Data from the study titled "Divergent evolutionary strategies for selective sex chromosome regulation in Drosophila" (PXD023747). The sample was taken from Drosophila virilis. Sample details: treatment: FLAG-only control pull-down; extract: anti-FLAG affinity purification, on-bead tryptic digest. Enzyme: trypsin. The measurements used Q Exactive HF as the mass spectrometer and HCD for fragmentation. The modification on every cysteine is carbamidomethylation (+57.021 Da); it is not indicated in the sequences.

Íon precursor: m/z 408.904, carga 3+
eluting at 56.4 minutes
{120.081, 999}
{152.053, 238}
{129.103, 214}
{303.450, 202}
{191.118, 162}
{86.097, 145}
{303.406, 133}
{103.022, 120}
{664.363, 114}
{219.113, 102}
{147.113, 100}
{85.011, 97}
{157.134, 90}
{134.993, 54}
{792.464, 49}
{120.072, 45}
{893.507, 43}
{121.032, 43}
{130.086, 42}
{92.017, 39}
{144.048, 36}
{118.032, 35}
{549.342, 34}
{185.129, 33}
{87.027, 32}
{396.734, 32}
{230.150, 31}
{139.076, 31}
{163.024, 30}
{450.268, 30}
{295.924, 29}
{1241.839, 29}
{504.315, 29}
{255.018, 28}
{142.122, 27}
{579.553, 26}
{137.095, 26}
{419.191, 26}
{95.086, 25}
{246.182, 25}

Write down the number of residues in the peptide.
Number of residues: 11.

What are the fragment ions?
147.113: y1 +K
246.182: y2 +V
450.268: y4 +GF
549.342: y5 +V
664.363: y6 +D
792.464: y7 +K
396.734: y7(2+)
893.507: y8 +T
219.113: b2 +FA
129.103: y1-H2O
130.086: y1-NH3
191.118: a2
157.134: AL-CO internal
185.129: AL internal
230.150: TK internal
419.191: DVGF internal
86.097: imm. L/I
120.081: imm. F

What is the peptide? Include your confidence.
{"FALTKDVGFVK": "confident, 99%"}